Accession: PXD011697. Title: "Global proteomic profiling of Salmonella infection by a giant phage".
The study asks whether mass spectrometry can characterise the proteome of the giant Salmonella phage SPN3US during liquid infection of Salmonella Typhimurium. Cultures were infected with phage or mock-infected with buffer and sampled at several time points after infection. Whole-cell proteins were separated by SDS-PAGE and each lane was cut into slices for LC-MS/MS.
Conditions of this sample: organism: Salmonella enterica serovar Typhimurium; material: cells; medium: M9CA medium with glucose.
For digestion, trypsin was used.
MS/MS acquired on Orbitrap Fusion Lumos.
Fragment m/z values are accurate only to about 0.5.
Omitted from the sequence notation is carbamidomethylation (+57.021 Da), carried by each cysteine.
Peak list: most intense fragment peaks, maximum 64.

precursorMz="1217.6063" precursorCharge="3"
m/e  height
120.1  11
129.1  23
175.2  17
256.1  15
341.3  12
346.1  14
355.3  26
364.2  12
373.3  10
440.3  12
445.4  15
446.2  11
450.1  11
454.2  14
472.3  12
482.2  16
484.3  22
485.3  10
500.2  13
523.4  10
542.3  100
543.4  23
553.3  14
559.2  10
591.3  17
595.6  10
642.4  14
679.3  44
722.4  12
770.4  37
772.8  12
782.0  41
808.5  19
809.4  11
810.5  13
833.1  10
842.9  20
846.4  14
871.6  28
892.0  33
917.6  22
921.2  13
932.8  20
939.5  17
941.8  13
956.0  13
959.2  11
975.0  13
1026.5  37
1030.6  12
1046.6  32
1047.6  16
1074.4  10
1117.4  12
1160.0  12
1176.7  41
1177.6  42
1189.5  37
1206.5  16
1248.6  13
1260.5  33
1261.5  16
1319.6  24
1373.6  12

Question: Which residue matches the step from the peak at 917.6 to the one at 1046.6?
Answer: The interval measures 129.0 and matches glutamate (E), residue mass 129.0.

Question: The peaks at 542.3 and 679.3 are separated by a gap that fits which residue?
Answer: The gap equals 137.0 and corresponds to histidine (H), which has a residue mass of 137.1.

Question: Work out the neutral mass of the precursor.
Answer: First m/z − 1.00728, then × 3: 3649.797 Da.

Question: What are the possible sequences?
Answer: RVVEGTQFECLKDTFVGPTLIAYSMEHPGAAAR, 0.99

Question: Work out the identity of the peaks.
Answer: 120.1 [immonium F] | 129.1 [a1 or b2 2+] | 175.2 [y1] | 256.1 [b2] | 355.3 [b3] | 445.4 [y5] | 484.3 [b4] | 523.4 [b5-H2O] | 542.3 [y6] | 543.4 [y6 isotope] | 642.4 [b6] | 679.3 [y7] | 770.4 [b7] | 782.0 [b13 2+] | 808.5 [y8] | 809.4 [y8 isotope] | 842.9 [y16 2+] | 871.6 [y17 2+] | 917.6 [b8] | 921.2 [y18 2+] | 939.5 [y9] | 975.0 [b17-H2O 2+] | 1026.5 [y10] | 1046.6 [b9] | 1047.6 [b9 isotope] | 1189.5 [y11] | 1206.5 [b10] | 1260.5 [y12] | 1261.5 [y12 isotope] | 1319.6 [b11] | 1373.6 [y13]

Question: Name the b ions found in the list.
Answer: b2, b3, b4, b6, b7, b8, b9, b10, b11 and b13.

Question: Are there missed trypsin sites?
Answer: The enzyme failed to cut after R1 and K12, giving a count of 2.